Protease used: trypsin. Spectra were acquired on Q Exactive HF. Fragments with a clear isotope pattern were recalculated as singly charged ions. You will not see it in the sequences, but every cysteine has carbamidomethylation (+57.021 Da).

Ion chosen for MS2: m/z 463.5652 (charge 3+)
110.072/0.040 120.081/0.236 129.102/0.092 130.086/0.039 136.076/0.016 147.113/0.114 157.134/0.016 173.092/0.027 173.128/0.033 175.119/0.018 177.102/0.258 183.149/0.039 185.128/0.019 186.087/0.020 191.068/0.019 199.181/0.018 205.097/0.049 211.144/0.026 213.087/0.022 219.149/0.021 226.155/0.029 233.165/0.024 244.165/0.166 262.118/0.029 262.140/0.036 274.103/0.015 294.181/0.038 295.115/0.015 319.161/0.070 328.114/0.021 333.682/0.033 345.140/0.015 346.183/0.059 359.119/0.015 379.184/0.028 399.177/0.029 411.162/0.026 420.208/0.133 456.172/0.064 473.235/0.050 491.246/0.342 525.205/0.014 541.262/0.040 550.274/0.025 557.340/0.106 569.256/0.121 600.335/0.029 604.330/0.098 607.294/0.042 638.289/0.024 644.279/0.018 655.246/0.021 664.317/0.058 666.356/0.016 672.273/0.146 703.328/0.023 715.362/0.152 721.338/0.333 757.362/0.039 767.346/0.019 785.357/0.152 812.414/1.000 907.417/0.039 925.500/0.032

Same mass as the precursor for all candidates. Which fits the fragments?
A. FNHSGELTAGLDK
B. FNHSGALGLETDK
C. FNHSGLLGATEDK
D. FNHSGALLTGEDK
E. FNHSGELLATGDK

Candidate E.

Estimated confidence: high
Ions assigned: 110.072: immonium H, 120.081: immonium F, 129.102: y1-H2O+, 130.086: y1-NH3+, 147.113: y1+, 262.118: b2+, 262.140: y2+, 274.103: internal SGE, 319.161: y3+, 345.140: internal ATGD, 399.177: b3+, 411.162: internal HSGE, 420.208: y4+, 473.235: y5-H2O+, 491.246: y5+, 604.330: y6+, 644.279: a6+, 655.246: b6-NH3+, 672.273: b6+, 757.362: a7+, 767.346: b7-H2O+, 785.357: b7+